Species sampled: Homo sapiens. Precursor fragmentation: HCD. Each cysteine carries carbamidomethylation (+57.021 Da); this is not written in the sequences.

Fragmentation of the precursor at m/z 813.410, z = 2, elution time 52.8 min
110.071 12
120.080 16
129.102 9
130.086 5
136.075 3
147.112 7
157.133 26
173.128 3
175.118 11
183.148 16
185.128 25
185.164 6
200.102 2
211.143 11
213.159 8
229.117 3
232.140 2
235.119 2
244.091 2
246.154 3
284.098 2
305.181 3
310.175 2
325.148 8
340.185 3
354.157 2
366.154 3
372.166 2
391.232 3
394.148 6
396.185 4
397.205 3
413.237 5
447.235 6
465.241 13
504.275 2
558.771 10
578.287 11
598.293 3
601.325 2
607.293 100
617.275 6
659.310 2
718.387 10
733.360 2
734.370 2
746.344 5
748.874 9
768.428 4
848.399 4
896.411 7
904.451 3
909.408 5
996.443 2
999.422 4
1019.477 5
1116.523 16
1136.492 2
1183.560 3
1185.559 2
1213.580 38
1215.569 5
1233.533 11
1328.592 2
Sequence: AILDPPDADHLYSAK
Conf.: almost certain, 99%
Elemental formula: C73H112N18O24 | Calculated mass: 1624.8097 Da | Share of listed intensity explained: 54% | Source protein: Cell division cycle and apoptosis regulator protein 1 (CCAR1, Q8IX12) | Protein positions: 434-448 | Order not fixed by the main ion series: A1-I2, L3-D4, A8-D9, H10-Y12, S13-A14
Interpreted peaks:
- y(1) +K, 147.112
- y(3) +SA, 305.181
- y(6) +HLY, 718.387
- y(8) +AD, 904.451
- y(9) +D, 1019.477
- y(10) +P, 1116.523
- y(10)++, 558.771
- y(11) +P, 1213.580
- y(11)++, 607.293
- b(2) +AI, 185.128
- b(4) +LD, 413.237
- y(1)-H2O, 129.102
- y(1)-NH3, 130.086
- y(11)-H2O++, 598.293
- a(2), 157.133
- int. LD, 229.117
- imm. H, 110.071
- imm. Y, 136.075